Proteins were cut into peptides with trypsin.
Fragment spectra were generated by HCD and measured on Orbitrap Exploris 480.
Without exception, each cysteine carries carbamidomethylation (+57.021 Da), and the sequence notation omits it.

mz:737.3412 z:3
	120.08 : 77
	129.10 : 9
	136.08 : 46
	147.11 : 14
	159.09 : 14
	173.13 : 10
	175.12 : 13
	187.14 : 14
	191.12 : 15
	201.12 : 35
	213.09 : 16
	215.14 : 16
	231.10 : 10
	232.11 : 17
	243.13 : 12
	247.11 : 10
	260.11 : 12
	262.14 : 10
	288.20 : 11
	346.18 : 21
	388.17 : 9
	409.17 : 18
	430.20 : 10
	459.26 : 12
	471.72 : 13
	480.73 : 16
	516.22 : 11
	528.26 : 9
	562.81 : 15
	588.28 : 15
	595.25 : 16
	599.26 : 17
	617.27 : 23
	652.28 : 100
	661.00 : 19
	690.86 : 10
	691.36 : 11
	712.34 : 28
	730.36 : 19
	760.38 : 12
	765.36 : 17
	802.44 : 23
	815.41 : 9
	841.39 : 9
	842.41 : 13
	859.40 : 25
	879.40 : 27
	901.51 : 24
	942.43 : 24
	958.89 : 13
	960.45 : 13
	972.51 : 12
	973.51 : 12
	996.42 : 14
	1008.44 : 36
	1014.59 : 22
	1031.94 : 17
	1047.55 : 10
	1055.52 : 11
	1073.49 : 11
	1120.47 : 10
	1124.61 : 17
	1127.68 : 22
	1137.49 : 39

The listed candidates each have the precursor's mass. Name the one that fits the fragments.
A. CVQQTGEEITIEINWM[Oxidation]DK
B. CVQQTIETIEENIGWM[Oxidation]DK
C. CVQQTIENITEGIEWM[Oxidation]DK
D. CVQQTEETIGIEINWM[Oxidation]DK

Option B.

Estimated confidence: high
Peak labels: 652.28 -> y5, 1137.49 -> y9, 1008.44 -> y8, 712.34 -> b6-H2O, 879.40 -> y7, 859.40 -> b7, 942.43 -> b8-H2O, 617.27 -> b5, 730.36 -> b6, 409.17 -> y3, 599.26 -> b5-H2O, 765.36 -> y6, 232.11 -> a2, 215.14 -> TI internal, 213.09 -> ET-H2O internal, 595.25 -> y4, 588.28 -> y5-CH4SO, 159.09 -> Imm-W, 187.14 -> TI-CO internal, 147.11 -> y1, 960.45 -> b8, 260.11 -> b2, 243.13 -> IE internal, 1055.52 -> b9-H2O, 516.22 -> b4, 1073.49 -> y9-CH4SO, 231.10 -> ET internal, 1120.47 -> y9-NH3, 262.14 -> y2, 129.10 -> y1-H2O, 388.17 -> b3, 841.39 -> b7-H2O, 815.41 -> y7-CH4SO